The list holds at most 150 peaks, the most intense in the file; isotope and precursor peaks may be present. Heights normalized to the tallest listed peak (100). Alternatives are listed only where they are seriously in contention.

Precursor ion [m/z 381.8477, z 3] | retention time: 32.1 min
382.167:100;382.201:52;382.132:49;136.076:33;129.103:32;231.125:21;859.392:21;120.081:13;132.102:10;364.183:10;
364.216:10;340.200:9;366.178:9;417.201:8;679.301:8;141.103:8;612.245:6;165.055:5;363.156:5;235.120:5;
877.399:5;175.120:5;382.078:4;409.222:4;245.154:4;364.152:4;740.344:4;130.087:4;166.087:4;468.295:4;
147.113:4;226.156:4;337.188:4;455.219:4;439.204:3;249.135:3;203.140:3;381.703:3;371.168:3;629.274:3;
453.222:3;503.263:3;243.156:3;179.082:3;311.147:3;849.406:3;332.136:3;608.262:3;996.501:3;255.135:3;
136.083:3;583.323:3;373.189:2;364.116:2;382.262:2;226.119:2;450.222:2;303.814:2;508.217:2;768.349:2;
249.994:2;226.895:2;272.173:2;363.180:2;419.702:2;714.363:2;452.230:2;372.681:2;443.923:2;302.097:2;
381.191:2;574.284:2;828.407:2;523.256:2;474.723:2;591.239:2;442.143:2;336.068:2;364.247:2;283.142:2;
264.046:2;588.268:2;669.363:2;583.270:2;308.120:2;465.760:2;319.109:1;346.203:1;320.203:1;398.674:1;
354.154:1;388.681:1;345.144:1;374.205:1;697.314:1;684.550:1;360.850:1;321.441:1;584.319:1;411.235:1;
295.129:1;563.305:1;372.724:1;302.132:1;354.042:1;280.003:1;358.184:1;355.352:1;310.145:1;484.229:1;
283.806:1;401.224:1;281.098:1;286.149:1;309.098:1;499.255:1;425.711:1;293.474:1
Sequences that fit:
  M[Oxidation]PANMDKHAL (probable)
PTMs: oxidation on M1
Chemical formula: C47H78N14O15S2
Monoisotopic mass: 1142.5213 Da
Precursor mass error: +0.0 ppm
Bond coverage: 9 of 9
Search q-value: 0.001
From protein: Cytosolic purine 5'-nucleotidase (NT5C2, P49902)
Protein positions: 15-24
Taxon: Homo sapiens
Precursor neutral mass: 1142.521 Da
Order taken from the database: none
Matched peaks: y1 132.102, y2 203.140, y3 340.200, b4-64 366.178, y8^2 450.222, y4 468.295, y5 583.323, b6-64 612.245, y6 714.363, b7-64 740.344, y7 828.407, b8-64 877.399, y9 996.501

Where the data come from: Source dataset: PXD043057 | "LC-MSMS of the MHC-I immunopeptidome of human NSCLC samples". The sample originates from Homo sapiens. The sample: material: lung tumor tissue; clinical group: non-small cell lung carcinoma; extract: MHC class I immunoprecipitation (W6/32), eluted peptides. Digestion: none; peptides measured without protease treatment. The mass spectrometer used for acquisition was orbitrap.